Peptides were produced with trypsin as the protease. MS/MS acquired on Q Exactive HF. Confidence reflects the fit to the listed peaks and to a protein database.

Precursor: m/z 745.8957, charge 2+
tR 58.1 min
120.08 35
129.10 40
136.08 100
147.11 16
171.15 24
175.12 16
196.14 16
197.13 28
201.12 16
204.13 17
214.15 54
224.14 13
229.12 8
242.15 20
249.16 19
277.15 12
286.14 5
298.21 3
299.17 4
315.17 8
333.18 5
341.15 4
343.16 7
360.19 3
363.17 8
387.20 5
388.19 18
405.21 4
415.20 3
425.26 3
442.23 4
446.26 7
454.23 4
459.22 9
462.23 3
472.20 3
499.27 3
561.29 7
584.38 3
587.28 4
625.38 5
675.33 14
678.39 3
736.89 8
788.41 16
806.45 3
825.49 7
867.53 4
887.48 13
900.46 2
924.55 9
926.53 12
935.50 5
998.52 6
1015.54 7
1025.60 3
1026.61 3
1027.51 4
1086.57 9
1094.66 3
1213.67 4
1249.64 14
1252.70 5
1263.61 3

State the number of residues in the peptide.
13 residues.

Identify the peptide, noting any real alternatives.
{"QIYAQVINDLEGK": "99%"}

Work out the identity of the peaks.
{"147.11": "y_1", "204.13": "y_2", "333.18": "y_3", "446.26": "y_4", "561.29": "y_5", "675.33": "y_6", "788.41": "y_7", "887.48": "y_8", "1015.54": "y_9", "1086.57": "y_10", "1249.64": "y_11", "242.15": "b_2", "405.21": "b_3", "129.10": "y_1-H2O", "315.17": "y_3-H2O", "998.52": "y_9-NH3", "499.27": "y_9-H2O²⁺", "224.14": "b_2-H2O", "387.20": "b_3-H2O", "388.19": "b_3-NH3", "459.22": "b_4-NH3", "587.28": "b_5-NH3", "1027.51": "b_9-H2O", "214.15": "a_2", "736.89": "precursor-H2O²⁺", "201.12": "internal-DL-CO", "229.12": "internal-DL", "249.16": "internal-IY-CO", "277.15": "internal-IY", "299.17": "internal-AQV", "343.16": "internal-IND", "363.17": "internal-YAQ", "442.23": "internal-VIND", "462.23": "internal-YAQV", "472.20": "internal-NDLE", "136.08": "Imm-Y"}

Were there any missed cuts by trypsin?
There are none.

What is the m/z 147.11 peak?
At m/z 147.11: y_1, corresponding to the last residue (K), charge 1+.

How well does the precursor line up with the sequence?
Error -0.5 ppm vs. calculated m/z 745.8961.

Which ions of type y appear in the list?
y1, y2, y3, y4, y5, y6, y7, y8, y9, y10 and y11.